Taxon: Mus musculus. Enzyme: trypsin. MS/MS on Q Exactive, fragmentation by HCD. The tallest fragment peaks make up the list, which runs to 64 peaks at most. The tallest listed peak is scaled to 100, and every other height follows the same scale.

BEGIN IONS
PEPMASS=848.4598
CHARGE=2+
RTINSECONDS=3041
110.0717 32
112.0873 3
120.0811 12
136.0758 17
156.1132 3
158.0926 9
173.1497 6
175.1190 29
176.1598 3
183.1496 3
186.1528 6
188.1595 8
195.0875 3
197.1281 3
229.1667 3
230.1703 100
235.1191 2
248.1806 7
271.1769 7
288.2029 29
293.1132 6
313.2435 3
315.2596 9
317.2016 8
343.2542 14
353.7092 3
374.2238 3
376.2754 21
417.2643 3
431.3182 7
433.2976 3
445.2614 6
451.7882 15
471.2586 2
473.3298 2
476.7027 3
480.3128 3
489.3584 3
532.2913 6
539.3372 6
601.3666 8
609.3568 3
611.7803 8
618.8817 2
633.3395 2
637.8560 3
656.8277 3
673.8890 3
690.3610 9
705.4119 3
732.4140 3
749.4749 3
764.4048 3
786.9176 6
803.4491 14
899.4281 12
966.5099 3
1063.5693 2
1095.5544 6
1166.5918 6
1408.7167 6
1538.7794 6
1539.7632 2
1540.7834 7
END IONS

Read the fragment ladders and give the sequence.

For the precursor at m/z 848.4598 in charge state 2+, the neutral mass is 1694.905 Da.

y series, read from the C-terminus, starting from water plus a proton (19.018):
y1 175.1190: +156.1012 = R
y2 288.2029: +113.0839 = L/I
y? 601.3666: +313.1637 = a gap, left open
y? 1063.5693: +462.2027 = a gap, left open
MH+ exceeds the last y ion by 632.34, corresponding to a gap, left open

b ladder (N-terminus first), start = proton (1.007):
b1 317.2016: +316.1943 = S with the terminal +229.16
b2 374.2238: +57.0222 = G
b3 445.2614: +71.0376 = A
b4 532.2913: +87.0299 = S
b5 633.3395: +101.0482 = T
b6 690.3610: +57.0215 = G
b7 803.4491: +113.0881 = L/I
b8 966.5099: +163.0608 = Y
b9 1095.5544: +129.0445 = E
b10 1166.5918: +71.0374 = A
b12 1408.7167: +242.1249 = possibly E + L/I (order not shown)
Gap between the last b ion and the whole peptide (MH+, less water): 269.19 = possibly L/I + R (order not shown)

So far the sequence reads [TMT6plex]-SGASTGLYEA<242.1249>LR, with masses in place of the unread parts. L is written for L/I.

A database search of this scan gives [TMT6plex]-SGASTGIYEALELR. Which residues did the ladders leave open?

242.1249 Da is LE, whose residues add up to 242.127.
Peptide mass: 1694.904 Da (calculated).

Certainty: firm
Peak labels:
230.1703 intact tag
175.1190 y1
288.2029 y2
136.0758 Imm-Y
803.4491 b7
690.3610 b6
158.0926 y1-17
317.2016 b1
601.3666 y5
271.1769 y2-17
1166.5918 b10
1408.7167 b12
532.2913 b4
1095.5544 b9
445.2614 b3
417.2643 a3
966.5099 b8
112.0873 Imm-R-17
374.2238 b2
1063.5693 y9
633.3395 b5